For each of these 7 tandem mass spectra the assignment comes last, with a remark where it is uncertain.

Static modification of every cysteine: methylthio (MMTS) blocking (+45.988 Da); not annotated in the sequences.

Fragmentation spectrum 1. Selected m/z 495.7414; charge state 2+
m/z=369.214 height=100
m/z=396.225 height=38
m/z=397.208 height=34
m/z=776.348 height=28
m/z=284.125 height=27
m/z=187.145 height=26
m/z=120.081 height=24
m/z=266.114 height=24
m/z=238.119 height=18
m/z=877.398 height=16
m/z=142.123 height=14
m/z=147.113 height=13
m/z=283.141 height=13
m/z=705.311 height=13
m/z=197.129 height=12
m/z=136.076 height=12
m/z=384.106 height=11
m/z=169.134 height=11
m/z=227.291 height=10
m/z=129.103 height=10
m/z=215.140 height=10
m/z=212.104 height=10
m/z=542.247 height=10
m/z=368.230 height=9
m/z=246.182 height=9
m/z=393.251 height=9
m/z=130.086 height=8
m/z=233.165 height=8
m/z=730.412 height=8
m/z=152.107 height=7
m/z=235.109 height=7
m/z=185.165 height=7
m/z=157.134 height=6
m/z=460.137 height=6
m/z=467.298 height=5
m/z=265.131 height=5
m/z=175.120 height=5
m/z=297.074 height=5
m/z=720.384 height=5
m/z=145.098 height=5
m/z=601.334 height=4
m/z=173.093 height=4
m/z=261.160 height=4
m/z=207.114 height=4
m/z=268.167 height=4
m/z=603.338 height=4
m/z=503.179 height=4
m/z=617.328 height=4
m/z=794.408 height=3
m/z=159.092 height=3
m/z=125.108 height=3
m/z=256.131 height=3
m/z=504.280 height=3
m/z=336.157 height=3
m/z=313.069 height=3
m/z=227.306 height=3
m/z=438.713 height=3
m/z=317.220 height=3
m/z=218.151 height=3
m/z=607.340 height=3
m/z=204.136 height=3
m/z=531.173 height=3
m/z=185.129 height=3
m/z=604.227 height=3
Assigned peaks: 120.08 = Imm-F, 129.10 = y1-H2O, 130.09 = y1-NH3, 136.08 = Imm-Y, 147.11 = y1, 187.15 = a2, 197.13 = b2-H2O, 215.14 = b2, 246.18 = y2, 268.17 = b3-H2O, 336.16 = int TAY, 384.11 = int AYC, 393.25 = y3, 460.14 = int YCF, 531.17 = int AYCF, 542.25 = y4, 705.31 = y5, 776.35 = y6, 877.40 = y7
Best match: LTAYCFVK
Confidence: 99%
Runners-up: none found

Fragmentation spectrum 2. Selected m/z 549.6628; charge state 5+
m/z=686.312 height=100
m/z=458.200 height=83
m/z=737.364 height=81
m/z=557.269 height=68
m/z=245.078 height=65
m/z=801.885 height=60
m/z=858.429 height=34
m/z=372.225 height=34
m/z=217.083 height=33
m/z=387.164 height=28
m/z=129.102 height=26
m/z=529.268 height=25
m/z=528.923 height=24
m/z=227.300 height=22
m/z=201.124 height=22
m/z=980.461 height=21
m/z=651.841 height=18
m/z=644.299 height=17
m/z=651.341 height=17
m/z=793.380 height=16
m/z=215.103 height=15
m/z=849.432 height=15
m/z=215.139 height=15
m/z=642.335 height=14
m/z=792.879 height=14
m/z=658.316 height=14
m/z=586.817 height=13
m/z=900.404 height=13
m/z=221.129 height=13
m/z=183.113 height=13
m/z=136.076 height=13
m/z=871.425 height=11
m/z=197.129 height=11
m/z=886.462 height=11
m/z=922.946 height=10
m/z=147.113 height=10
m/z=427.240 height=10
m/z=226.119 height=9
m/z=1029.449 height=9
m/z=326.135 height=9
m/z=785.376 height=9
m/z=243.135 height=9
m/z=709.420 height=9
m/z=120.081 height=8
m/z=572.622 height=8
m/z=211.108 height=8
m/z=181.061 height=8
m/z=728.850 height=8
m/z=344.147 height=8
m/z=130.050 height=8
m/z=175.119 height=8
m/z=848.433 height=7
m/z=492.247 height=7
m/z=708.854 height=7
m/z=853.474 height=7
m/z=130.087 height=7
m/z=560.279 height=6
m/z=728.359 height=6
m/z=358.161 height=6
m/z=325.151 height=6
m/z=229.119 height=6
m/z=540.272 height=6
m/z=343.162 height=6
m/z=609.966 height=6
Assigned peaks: 129.10 = y1-H2O, 130.09 = y1-NH3, 147.11 = y1, 201.12 = int VE-CO, 211.11 = int VE-H2O, 215.10 = int VD, 215.14 = int EL-CO, 217.08 = int DE-CO, 226.12 = int PQ, 229.12 = int VE, 243.14 = int EL, 245.08 = int DE, 326.14 = int EVD-H2O, 344.15 = int EVD, 358.16 = int DEL, 372.23 = y3, 387.16 = b3, 458.20 = b4, 557.27 = b5, 572.62 = y15+++, 586.82 = y10++, 642.34 = y11-H2O++, 651.34 = y11++, 651.84 = y11++ iso1, 658.32 = a6, 686.31 = b6, 708.85 = y12++, 728.36 = y13-H2O++, 728.85 = y13-NH3++, 737.36 = y13++, 785.38 = b7, 792.88 = y14-H2O++, 793.38 = y14-NH3++, 801.89 = y14++, 858.43 = y15++, 886.46 = y7, 900.40 = b8, 922.95 = y16++, 980.46 = y17++, 1029.45 = b9
Best match: RDDAVEVDELEGDEGTKEEQKPQK
Confidence: 99%
Runners-up: none found

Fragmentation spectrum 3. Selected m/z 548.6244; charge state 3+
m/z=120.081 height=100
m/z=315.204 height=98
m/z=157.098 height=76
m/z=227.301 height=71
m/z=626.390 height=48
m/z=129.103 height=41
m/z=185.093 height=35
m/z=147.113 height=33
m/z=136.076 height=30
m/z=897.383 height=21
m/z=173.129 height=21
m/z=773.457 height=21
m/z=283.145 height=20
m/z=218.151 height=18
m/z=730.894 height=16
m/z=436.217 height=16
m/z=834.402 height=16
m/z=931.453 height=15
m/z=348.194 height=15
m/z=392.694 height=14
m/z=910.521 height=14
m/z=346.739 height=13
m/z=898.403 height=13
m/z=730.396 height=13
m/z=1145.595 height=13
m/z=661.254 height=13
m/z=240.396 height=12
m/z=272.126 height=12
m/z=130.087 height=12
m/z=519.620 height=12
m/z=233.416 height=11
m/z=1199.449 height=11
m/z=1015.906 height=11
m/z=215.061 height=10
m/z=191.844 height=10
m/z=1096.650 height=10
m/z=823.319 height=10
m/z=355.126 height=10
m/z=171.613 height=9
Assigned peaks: 120.08 = Imm-F, 129.10 = y1-H2O, 130.09 = y1-NH3, 147.11 = y1, 157.10 = a2, 185.09 = b2, 218.15 = y2, 272.13 = b3, 315.20 = y3, 348.19 = int SLF, 436.22 = b8++, 519.62 = y14+++, 626.39 = y6, 730.40 = y13++, 730.89 = y13++ iso1, 773.46 = y7, 910.52 = y8
Best match: SPSLFAMHFPTIPAK
Confidence: 99%
Runners-up: none found

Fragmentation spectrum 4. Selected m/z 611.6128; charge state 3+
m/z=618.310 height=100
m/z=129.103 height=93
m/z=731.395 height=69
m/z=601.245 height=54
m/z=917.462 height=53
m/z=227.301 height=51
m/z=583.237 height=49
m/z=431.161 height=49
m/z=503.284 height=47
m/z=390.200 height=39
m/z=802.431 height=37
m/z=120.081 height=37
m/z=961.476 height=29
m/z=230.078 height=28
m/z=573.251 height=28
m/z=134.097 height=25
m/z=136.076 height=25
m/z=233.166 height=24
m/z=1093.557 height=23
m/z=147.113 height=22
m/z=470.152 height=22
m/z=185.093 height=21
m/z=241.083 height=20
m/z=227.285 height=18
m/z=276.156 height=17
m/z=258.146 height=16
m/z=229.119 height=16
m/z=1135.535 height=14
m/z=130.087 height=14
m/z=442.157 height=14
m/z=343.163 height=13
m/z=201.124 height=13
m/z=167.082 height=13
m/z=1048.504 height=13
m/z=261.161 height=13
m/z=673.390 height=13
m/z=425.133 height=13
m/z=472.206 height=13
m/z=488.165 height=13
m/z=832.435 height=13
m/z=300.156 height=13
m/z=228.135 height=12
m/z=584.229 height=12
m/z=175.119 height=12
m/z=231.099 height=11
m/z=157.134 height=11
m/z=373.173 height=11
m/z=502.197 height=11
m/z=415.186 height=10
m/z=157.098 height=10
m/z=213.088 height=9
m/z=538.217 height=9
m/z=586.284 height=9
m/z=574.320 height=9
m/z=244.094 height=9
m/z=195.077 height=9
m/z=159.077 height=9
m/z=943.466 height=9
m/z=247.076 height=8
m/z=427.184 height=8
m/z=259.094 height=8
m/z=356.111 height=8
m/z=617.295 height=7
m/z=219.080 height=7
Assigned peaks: 129.10 = y1-H2O, 130.09 = y1-NH3, 147.11 = y1, 157.10 = int PS-CO, 167.08 = int PS-H2O, 185.09 = int PS, 201.12 = int LD-CO, 219.08 = int SM, 228.14 = int NL, 229.12 = int LD, 230.08 = int DN, 231.10 = a2, 241.08 = b2-H2O, 244.09 = int NE, 247.08 = int MD, 258.15 = y2-H2O, 259.09 = b2, 276.16 = y2, 300.16 = int DAL, 343.16 = int DNL, 356.11 = b3-H2O, 373.17 = y3-NH3, 390.20 = y3, 415.19 = int DALD, 431.16 = int PSMD, 470.15 = b4-H2O, 472.21 = int EDNL, 488.17 = b4, 502.20 = int PSMDA, 503.28 = y4, 573.25 = a5, 583.24 = b5-H2O, 601.25 = b5, 618.31 = y5, 731.40 = y6, 802.43 = y7, 917.46 = y8, 1048.50 = y9, 1135.54 = y10
Best match: EEDNLPSMDALDINEK
Confidence: 99%
Runners-up: none found

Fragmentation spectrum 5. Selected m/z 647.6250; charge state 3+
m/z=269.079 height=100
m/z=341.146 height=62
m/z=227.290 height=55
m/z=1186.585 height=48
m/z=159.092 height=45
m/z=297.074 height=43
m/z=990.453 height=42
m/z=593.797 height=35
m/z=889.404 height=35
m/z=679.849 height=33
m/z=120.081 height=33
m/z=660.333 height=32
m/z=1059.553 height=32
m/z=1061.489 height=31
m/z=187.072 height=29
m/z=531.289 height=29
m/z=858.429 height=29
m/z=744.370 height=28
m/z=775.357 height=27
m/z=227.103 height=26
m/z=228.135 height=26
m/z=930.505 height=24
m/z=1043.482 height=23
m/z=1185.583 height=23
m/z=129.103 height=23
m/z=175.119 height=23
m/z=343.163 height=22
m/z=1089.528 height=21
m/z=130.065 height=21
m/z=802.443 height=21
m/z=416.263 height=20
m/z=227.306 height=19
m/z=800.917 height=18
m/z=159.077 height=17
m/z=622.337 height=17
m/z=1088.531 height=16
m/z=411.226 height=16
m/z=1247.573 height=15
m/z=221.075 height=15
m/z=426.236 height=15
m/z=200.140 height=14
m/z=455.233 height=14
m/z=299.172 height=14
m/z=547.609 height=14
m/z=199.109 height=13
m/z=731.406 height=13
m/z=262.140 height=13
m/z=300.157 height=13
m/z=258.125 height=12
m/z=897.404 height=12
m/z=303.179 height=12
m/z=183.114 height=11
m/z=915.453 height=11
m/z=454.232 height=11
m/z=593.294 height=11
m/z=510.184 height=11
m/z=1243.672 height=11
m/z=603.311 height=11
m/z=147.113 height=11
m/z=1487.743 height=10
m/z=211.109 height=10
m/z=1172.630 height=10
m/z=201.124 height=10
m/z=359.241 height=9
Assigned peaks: 120.08 = Imm-F, 159.09 = Imm-W, 175.12 = y1, 228.14 = int GGL, 269.08 = a2, 297.07 = b2, 299.17 = int GGLA, 303.18 = y2, 416.26 = y3, 510.18 = b5, 531.29 = y4, 660.33 = y5, 775.36 = y6, 889.40 = y7, 990.45 = y8, 1043.48 = y9-H2O, 1061.49 = y9, 1247.57 = y10
Best match: CFVGGLAWATNDEDLQR
Confidence: 99%
Runners-up: none found

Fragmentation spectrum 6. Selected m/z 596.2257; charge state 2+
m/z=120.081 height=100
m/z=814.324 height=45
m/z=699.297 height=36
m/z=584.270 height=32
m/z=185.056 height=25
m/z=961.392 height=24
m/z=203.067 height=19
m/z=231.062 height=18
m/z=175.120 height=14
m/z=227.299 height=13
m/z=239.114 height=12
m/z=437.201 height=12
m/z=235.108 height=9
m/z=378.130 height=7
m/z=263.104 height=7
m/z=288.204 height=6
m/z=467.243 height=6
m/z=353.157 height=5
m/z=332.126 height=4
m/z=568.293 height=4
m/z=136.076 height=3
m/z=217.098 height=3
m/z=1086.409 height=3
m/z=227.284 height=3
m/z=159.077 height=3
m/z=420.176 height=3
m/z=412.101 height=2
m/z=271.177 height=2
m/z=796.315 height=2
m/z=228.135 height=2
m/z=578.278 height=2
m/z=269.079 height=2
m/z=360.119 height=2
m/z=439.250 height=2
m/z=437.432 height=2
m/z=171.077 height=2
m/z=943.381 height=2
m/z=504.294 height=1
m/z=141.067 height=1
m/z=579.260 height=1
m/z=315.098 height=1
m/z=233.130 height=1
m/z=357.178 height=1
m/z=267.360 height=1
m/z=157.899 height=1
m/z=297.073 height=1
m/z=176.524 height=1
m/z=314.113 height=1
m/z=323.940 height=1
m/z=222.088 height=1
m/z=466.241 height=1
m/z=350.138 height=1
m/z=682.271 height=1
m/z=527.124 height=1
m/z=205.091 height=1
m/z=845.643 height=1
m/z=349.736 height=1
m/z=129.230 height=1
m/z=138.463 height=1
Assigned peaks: 120.08 = Imm-F, 175.12 = y1, 203.07 = a2, 231.06 = b2, 235.11 = int DF-CO, 263.10 = int DF, 269.08 = int FC-CO, 271.18 = y2-NH3, 288.20 = y2, 297.07 = int FC, 350.14 = a3, 360.12 = b3-H2O, 378.13 = b3, 412.10 = int DFC, 420.18 = y3-NH3, 437.20 = y3, 527.12 = int DDFC, 584.27 = y4, 682.27 = y5-NH3, 699.30 = y5, 796.32 = y6-H2O, 814.32 = y6, 943.38 = y7-H2O, 961.39 = y7
Best match: DDFDDFCLR
Confidence: 50%
Runners-up: DDFDDFCIR (50%)
Mass alone cannot separate the I and L versions.

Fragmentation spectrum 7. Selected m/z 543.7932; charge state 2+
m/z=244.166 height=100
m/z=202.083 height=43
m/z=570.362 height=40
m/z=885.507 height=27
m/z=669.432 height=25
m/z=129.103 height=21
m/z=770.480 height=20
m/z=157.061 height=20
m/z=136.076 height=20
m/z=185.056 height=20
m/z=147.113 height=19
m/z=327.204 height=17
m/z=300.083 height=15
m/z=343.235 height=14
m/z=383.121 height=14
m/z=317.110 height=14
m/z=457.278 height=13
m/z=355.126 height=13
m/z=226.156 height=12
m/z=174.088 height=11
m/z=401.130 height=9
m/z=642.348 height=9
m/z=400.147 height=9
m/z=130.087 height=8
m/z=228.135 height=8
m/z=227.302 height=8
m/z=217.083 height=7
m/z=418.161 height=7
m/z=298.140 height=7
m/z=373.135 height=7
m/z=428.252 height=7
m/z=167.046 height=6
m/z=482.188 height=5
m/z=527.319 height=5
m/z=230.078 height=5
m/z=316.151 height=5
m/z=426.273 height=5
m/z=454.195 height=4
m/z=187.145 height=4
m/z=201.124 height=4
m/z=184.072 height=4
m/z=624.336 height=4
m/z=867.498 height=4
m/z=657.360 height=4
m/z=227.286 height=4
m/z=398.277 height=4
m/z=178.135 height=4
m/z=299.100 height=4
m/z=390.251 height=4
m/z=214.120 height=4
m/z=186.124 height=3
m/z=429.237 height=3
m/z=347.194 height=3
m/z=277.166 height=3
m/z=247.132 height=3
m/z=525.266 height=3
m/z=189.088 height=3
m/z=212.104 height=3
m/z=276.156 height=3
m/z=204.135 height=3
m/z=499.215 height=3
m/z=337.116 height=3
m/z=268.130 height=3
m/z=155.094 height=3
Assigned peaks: 129.10 = y1-H2O, 130.09 = y1-NH3, 147.11 = y1, 174.09 = a2, 184.07 = b2-H2O, 185.06 = b2-NH3, 186.12 = int NV-CO, 189.09 = int DT-CO, 201.12 = int TV, 202.08 = b2, 214.12 = int NV, 217.08 = int DT, 226.16 = y2-H2O, 228.14 = int LN, 230.08 = int ND, 244.17 = y2, 298.14 = int DTV-H2O, 299.10 = b3-H2O, 300.08 = b3-NH3, 316.15 = int DTV, 317.11 = b3, 327.20 = int VLN, 343.24 = y3, 400.15 = b4-H2O, 401.13 = b4-NH3, 418.16 = b4, 426.27 = int VLNV, 428.25 = int TVLN, 429.24 = int DTVL, 457.28 = y4, 499.22 = b5-H2O, 570.36 = y5, 669.43 = y6, 770.48 = y7, 867.50 = y8-H2O, 885.51 = y8
Best match: SNDTVLNVPK
Confidence: 99%
Runners-up: none found

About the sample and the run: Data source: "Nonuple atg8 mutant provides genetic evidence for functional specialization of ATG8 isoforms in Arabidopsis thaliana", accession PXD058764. The material is from Arabidopsis thaliana. Conditions of this sample: strain: Col-0; material: seedlings, 7-day-old; extract: streptavidin pull-down of biotinylated proteins, on-bead trypsin digest. Protease: trypsin. Setup: Orbitrap Exploris 480, HCD.